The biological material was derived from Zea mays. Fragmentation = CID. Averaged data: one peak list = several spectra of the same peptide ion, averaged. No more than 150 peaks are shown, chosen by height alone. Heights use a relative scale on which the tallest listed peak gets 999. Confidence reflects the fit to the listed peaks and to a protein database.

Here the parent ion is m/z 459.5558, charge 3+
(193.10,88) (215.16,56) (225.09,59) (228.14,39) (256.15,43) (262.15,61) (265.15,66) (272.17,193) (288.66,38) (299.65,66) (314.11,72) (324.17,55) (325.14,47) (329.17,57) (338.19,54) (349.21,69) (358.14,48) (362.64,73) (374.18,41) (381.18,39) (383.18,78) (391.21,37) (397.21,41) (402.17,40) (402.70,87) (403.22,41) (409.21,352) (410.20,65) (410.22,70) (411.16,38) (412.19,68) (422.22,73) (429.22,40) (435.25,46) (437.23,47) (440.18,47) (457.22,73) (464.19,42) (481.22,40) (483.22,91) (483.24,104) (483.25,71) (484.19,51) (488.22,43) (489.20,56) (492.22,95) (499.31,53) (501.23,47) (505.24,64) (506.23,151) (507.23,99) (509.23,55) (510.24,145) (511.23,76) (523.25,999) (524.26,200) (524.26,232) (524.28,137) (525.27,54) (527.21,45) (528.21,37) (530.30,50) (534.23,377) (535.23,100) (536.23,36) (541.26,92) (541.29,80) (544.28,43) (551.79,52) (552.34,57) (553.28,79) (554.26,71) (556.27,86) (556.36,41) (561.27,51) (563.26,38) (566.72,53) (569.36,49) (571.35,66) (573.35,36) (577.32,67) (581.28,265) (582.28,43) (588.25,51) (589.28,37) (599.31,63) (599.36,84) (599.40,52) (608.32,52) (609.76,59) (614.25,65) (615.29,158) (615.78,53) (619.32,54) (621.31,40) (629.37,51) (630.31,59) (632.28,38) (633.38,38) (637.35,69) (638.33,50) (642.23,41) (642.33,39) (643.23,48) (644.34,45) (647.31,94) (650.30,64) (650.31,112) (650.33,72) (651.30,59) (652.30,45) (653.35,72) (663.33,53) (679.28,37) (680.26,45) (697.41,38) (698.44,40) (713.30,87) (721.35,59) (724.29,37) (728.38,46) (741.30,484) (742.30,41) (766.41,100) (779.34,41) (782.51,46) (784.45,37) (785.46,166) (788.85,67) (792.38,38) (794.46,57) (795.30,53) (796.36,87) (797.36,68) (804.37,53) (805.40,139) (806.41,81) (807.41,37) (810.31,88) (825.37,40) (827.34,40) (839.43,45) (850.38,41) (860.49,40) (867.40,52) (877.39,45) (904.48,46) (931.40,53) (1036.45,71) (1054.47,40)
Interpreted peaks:
- 262.15: y2
- 409.21: y3
- 523.25: y4
- 796.36: y6
- 867.40: y7
- 324.17: b3
- 510.24: b4
- 581.28: b5
- 741.30: b6
- 391.21: y3-H2O
- 505.24: y4-H2O
- 506.23: y4-NH3
- 619.32: y5-NH3
- 779.34: y6-NH3
- 850.38: y7-NH3
- 1036.45: y8-NH3
- 492.22: b4-H2O
- 563.26: b5-H2O
- 553.28: a5
- 713.30: a6
- 411.16: int. SHW
- 535.23: int. C[Carbamidomethyl]INF
- 524.26: y4 iso1
- 524.26: y4 iso1
- 525.27: y4 iso2
- 536.23: int. C[Carbamidomethyl]INF iso1
- 582.28: b5 iso1
- 742.30: b6 iso1
- 797.36: y6 iso1
Sequence: VSHWAC[Carbamidomethyl]INFSR
P(correct): 99%
Elemental formula: C61H89N19O16S
Calculated monoisotopic mass: 1375.6455 Da